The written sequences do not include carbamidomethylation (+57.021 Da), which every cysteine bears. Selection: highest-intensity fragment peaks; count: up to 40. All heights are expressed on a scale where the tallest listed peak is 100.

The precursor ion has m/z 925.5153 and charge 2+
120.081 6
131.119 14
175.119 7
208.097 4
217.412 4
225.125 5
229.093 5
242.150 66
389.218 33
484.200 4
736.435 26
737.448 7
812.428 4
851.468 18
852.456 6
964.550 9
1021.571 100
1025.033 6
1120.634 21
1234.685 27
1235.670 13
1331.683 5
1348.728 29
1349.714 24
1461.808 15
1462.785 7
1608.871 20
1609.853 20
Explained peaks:
- y1, 175.119
- y6, 736.435
- y7, 851.468
- y8, 964.550
- y9, 1021.571
- y10, 1120.634
- y11, 1234.685
- y12, 1348.728
- y13, 1461.808
- y14, 1608.871
- b2, 242.150
- b3, 389.218
- y12-NH3, 1331.683
- b2-NH3, 225.125
- b7-NH3, 812.428
- int NN, 229.093
- imm(F), 120.081
Possible sequences:
1. LQFLNNVGLDYLTLAR (prob. 99%)
Calculated mass: 1849.0098 Da
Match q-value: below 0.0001
Protein match: UvrABC system protein A (uvrA, P0C0Z2)
Protein's organism: Brucella abortus
Stretches of unproven order: L1-Q2, Y11-A15

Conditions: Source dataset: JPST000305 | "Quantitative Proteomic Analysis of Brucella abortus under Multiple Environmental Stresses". Organism of origin: Brucella abortus. The sample: strain: 104-M; material: cells. Proteolysis was carried out with trypsin. The mass spectrometer used for acquisition was Q Exactive.